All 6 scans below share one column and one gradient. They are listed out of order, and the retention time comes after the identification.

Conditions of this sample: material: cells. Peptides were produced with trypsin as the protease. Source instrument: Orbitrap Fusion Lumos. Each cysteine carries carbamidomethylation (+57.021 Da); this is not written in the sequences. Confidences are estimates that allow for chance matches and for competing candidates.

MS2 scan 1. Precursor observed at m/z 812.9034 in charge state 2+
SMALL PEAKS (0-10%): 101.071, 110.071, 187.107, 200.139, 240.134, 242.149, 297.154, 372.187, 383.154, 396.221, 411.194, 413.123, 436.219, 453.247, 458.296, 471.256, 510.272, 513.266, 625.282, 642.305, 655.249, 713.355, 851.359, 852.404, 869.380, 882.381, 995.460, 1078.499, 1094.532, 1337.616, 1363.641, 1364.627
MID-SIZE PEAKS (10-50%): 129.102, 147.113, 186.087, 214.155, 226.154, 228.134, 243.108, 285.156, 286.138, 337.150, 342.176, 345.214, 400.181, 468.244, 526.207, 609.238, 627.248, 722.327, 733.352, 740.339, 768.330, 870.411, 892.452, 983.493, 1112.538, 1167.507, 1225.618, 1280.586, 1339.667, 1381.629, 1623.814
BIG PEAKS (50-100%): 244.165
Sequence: GDLNLELHCDLTPK
Match probability: 0.99
Fragment annotation:
244.165 → y2
870.411 → y7
1112.538 → y9
983.493 → y8
228.134 → internal-LN
733.352 → y6
226.154 → y2-18
400.181 → b4
1167.507 → b10
147.113 → y1
129.102 → y1-18
286.138 → b3
1225.618 → y10
1339.667 → y11
526.207 → internal-LHCD
892.452 → b8
1280.586 → b11
345.214 → y3
1381.629 → b12
413.123 → internal-HCD
1363.641 → b12-18
200.139 → internal-LN-28
642.305 → b6
625.282 → b6-17
110.071 → Imm-H
513.266 → b5
852.404 → y7-18
372.187 → a4
458.296 → y4
1094.532 → y9-18
383.154 → b4-17
Recorded at 9.9 min

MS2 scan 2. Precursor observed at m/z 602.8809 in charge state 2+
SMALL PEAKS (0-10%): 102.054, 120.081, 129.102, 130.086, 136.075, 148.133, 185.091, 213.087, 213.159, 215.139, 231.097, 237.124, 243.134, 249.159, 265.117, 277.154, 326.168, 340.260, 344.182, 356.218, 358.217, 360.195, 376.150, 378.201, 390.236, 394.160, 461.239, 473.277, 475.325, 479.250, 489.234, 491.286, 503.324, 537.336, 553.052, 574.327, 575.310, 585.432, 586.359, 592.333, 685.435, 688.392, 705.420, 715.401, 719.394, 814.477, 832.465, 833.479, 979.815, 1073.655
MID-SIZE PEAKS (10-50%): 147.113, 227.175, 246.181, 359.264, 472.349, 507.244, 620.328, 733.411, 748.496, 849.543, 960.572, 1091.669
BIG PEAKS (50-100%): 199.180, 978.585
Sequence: LLETYLILVK
Match probability: 0.99
Fragment annotation:
199.180 → a2
978.585 → y8
227.175 → b2
849.543 → y7
359.264 → y3
620.328 → b5
507.244 → internal-LETY
1091.669 → y9
472.349 → y4
733.411 → b6
748.496 → y6
960.572 → y8-18
246.181 → y2
147.113 → y1
394.160 → internal-ETY
491.286 → internal-TYLI
585.432 → y5
378.201 → internal-TYL
715.401 → b6-18
243.134 → internal-LE
390.236 → internal-YLI
376.150 → internal-ETY-18
356.218 → b3
277.154 → internal-YL
265.117 → internal-TY
215.139 → internal-LE-28
136.075 → Imm-Y
592.333 → a5
130.086 → y1-17
340.260 → internal-LIL
503.324 → internal-YLIL
129.102 → y1-18
213.087 → internal-ET-18
537.336 → y9-18^2+
705.420 → a6
102.054 → Imm-E
231.097 → internal-ET
344.182 → internal-LET
1073.655 → y9-18
249.159 → internal-YL-28
326.168 → internal-LET-18
237.124 → internal-TY-28
213.159 → internal-LV
Recorded at 14.7 min

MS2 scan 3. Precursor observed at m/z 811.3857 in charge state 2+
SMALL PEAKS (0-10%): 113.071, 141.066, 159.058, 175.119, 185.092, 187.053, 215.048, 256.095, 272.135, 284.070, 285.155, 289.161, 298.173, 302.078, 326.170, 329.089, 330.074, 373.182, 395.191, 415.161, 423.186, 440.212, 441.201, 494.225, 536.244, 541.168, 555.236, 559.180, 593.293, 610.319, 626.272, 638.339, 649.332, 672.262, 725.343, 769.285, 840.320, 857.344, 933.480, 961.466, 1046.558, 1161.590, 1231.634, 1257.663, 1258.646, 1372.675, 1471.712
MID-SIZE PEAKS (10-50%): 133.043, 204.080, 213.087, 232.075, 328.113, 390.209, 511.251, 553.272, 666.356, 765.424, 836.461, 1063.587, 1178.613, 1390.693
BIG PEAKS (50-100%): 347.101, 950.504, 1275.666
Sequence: CADPDLNAVLYTNR
Match probability: 0.99
Fragment annotation:
1275.666 → y11
950.504 → y8
347.101 → b3
666.356 → y5
204.080 → a2
1063.587 → y9
836.461 → y7
765.424 → y6
553.272 → y4
232.075 → b2
213.087 → internal-DP
1390.693 → y12
1178.613 → y10
390.209 → y3
133.043 → a1
328.113 → internal-DPD
511.251 → internal-PDLNA
1258.646 → y11-17
326.170 → internal-PDL
175.119 → y1
329.089 → b3-18
440.212 → internal-PDLN
672.262 → b6
933.480 → y8-17
289.161 → y2
185.092 → internal-DP-28
536.244 → y4-17
610.319 → internal-PDLNAV
272.135 → y2-17
840.320 → b8-17
1161.590 → y10-17
638.339 → y11^2+
559.180 → b5
649.332 → y5-17
857.344 → b8
1046.558 → y9-17
373.182 → y3-17
285.155 → internal-NAV
541.168 → b5-18
769.285 → b7-17
1372.675 → y12-18
1257.663 → y11-18
Recorded at 10.9 min

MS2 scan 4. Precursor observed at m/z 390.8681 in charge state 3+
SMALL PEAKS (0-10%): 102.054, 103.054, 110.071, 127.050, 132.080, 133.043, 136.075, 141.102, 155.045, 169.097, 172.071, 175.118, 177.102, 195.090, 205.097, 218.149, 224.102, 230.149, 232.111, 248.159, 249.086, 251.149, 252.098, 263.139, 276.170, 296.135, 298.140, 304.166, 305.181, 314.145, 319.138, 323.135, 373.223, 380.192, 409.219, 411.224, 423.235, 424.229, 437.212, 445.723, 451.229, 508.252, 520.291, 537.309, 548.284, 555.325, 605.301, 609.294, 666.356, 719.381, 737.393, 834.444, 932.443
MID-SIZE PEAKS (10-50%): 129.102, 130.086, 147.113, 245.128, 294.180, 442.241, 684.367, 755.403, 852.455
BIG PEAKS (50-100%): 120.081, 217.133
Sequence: FGNPAELHGTK
Match probability: 0.99
Fragment annotation:
120.081 → Imm-F
852.455 → y8
147.113 → y1
755.403 → y7
129.102 → y1-18
684.367 → y6
442.241 → y4
130.086 → y1-17
205.097 → b2
305.181 → y3
141.102 → internal-PA-28
110.071 → Imm-H
555.325 → y5
177.102 → a2
169.097 → internal-PA
834.444 → y8-18
298.140 → internal-PAE
666.356 → y6-18
737.393 → y7-18
172.071 → internal-GN
548.284 → internal-PAELH
451.229 → internal-AELH
380.192 → internal-ELH
424.229 → y4-18
319.138 → b3
248.159 → y2
251.149 → internal-LH
411.224 → internal-PAEL
296.135 → internal-HGT
409.219 → internal-LHGT
437.212 → internal-ELHG
537.309 → y5-18
605.301 → internal-PAELHG
230.149 → y2-18
102.054 → Imm-E
Recorded at 4.9 min

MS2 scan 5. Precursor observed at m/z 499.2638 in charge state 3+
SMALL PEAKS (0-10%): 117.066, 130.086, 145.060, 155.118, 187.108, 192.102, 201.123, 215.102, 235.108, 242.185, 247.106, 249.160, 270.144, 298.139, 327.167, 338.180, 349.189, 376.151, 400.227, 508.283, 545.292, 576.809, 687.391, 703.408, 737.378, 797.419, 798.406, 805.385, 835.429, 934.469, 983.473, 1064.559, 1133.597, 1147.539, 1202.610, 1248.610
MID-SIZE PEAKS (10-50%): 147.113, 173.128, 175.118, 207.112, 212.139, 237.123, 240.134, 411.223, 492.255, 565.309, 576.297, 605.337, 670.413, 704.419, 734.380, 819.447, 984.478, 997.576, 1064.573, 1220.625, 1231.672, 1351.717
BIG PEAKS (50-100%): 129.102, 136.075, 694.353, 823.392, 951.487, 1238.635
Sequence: GSLSSLKEEGGLYR
Match probability: 0.99
Fragment annotation:
1238.635 → y11
823.392 → y7
951.487 → y8
694.353 → y6
136.075 → Imm-Y
565.309 → y5
1351.717 → y12
173.128 → internal-SL-28
1220.625 → y11-18
240.134 → b3-18
1064.573 → y9
175.118 → y1
805.385 → y7-18
201.123 → internal-SL
338.180 → y2
508.283 → y4
117.066 → a2
242.185 → internal-LK
145.060 → b2
934.469 → y8-17
545.292 → b6
1133.597 → y10-18
327.167 → b4-18
Recorded at 7.1 min

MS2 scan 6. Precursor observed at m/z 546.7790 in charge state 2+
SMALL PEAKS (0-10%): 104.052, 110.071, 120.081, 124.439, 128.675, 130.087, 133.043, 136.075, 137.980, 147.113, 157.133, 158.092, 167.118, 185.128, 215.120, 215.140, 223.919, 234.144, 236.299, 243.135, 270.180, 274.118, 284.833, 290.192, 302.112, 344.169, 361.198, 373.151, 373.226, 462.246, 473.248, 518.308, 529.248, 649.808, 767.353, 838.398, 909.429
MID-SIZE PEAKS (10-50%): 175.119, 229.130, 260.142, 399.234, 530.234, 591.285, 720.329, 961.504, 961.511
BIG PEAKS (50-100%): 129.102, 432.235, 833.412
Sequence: MKIEETWR
Match probability: 0.99
Fragment annotation:
833.412 → y6
720.329 → y5
175.119 → y1
961.511 → y7
260.142 → b2
591.285 → y4
104.052 → Imm-M
462.246 → y3
373.226 → b3
344.169 → y2-17
215.140 → internal-IE-28
158.092 → y1-17
361.198 → y2
243.135 → internal-IE
Recorded at 6.5 min